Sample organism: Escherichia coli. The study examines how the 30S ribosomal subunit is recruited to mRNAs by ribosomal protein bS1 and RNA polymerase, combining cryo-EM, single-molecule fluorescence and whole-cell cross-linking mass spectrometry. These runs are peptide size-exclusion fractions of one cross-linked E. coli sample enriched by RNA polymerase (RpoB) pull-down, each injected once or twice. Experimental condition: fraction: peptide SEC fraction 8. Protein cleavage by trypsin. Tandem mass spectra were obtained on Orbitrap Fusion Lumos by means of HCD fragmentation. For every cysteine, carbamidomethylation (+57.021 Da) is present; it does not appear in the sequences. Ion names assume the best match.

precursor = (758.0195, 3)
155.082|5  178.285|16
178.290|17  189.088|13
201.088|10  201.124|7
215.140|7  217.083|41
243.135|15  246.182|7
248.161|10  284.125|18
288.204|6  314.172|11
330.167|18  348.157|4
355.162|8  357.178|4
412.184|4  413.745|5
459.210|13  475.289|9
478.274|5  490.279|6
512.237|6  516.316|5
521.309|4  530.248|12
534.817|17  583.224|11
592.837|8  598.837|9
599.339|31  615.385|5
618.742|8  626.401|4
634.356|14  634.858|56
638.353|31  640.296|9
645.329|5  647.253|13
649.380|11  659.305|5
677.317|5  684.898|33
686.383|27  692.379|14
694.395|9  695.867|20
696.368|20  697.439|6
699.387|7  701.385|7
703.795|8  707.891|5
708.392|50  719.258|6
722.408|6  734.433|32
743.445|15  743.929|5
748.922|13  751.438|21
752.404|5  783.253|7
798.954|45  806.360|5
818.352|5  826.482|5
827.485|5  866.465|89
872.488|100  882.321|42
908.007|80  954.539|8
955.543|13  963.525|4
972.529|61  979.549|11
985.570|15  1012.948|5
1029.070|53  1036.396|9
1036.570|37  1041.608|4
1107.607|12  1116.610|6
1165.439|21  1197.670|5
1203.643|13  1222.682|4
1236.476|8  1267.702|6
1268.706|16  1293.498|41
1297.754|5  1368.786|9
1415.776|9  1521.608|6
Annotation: 248.161: y2 | 475.289: y4 | 638.353: y5 | 751.438: y6 | 866.465: y7 | 979.549: y8 | 490.279: y8 2+ | 1036.570: y9 | 1107.607: y10 | 695.867: y13 2+ | 719.258: b6 | 882.321: b7 | 1036.396: b9 | 1165.439: b10 | 1236.476: b11 | 1293.498: b12 | 1521.608: b14 | 284.125: internal PGE | 355.162: internal PGEA | 357.178: internal AGID | 412.184: internal PGEAG | 696.368: y13 2+ 13C
Proposed sequence: VN[Deamidated]EDEMYPGEAGIDIYNLTK (0.95)
Mods: deamidation on N2 | Precursor error: +5.0 ppm | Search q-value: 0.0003 | Protein: DNA-directed RNA polymerase subunit beta (rpoB, P0A8V4) | Organism: Escherichia coli | Order not fixed by the main ion series: V1-M6, P8-G9, N17-L18, T19-K20